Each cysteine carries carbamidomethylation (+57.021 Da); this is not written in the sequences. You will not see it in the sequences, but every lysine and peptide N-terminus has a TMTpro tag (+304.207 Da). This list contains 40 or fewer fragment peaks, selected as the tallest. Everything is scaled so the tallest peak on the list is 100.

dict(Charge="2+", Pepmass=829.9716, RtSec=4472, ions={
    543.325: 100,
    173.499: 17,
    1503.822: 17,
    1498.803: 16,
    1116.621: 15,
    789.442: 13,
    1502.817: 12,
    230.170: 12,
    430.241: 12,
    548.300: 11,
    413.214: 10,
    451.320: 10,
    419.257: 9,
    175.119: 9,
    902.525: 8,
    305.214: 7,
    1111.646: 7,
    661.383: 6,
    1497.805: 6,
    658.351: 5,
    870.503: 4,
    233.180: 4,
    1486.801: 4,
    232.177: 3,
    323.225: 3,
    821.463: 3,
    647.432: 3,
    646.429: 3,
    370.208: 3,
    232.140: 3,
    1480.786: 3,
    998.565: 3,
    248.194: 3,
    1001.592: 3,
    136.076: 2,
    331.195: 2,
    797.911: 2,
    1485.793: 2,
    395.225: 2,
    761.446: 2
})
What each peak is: y1 +R = 175.119, y2 +G = 232.140, y4 +PT = 430.241, y5 +L = 543.325, y6 +D = 658.351, y8 +LV = 870.503, y9 +Q = 998.565, y10 +L = 1111.646, b1 +N = 419.257, b2 +E = 548.300, b3 +L = 661.383, b4 +Q = 789.442, b5 +L = 902.525, b6 +V = 1001.592, b7 +D = 1116.621, y4-NH3 = 413.214, y7-H2O²⁺ = 370.208, a4 = 761.446, precursor-NH3²⁺ = 821.463, whole tag = 305.214
Candidates, best first:
1. NELQLVDLPTGR (prob. 99%)
Modified residues: only the fixed ones
Bond coverage: 10 of 11

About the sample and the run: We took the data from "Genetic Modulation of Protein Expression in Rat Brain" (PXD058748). Species: Rattus norvegicus. Conditions of this sample: material: whole brain. Digestion of the proteins employed trypsin. The instrument in this experiment was Orbitrap Fusion; ions were fragmented by HCD.